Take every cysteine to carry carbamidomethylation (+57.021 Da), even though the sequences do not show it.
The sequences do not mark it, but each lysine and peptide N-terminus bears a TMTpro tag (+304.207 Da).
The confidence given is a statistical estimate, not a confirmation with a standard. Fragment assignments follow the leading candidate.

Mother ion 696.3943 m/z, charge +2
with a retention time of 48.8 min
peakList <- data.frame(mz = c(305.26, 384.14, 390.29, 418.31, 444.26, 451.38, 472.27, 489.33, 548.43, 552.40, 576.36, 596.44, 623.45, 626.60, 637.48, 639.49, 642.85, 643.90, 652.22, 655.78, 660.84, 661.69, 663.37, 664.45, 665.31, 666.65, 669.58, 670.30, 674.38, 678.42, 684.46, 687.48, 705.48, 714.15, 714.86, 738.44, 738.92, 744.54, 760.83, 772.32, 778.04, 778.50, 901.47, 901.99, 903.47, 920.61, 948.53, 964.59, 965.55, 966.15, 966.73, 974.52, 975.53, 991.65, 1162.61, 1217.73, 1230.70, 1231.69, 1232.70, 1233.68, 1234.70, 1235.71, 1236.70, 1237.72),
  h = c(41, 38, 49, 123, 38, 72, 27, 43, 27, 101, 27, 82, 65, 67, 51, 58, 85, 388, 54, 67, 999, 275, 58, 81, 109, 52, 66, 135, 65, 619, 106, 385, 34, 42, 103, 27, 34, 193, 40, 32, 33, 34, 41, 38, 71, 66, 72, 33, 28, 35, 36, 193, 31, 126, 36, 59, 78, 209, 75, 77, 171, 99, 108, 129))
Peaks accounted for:
y4+ 472.27
y9+ 903.47
y10+ +A 974.52
b1+ +I 418.31
b2+ +A 489.33
b3+ +S 576.36
b4+ +S 663.37
b7+ +TGV 920.61
b8+ +A 991.65
b10+ +PE 1217.73
y3-NH3+ 384.14
a1+ 390.29
a3+ 548.43
precursor-H2O++ 687.48
y10+ iso1 975.53
Top hit: IASSTGVAPER (0.90)
Modifications: only the fixed ones
Molecular formula: C53[13C]7H103N15[15N]2O20
Calculated monoisotopic mass: 1390.7741 Da
Error: -0.0 ppm
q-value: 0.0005
Neutral mass: 1390.774 Da

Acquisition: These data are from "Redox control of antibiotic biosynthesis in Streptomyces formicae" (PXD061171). Species sampled: Streptomyces formicae. Conditions of this sample: material: whole-cell biomass; medium: SFM agar; time: 5 days growth. Protease: trypsin. Instrument: Orbitrap Eclipse (fragmentation by CID). Fragment tolerance: 0.5 m/z.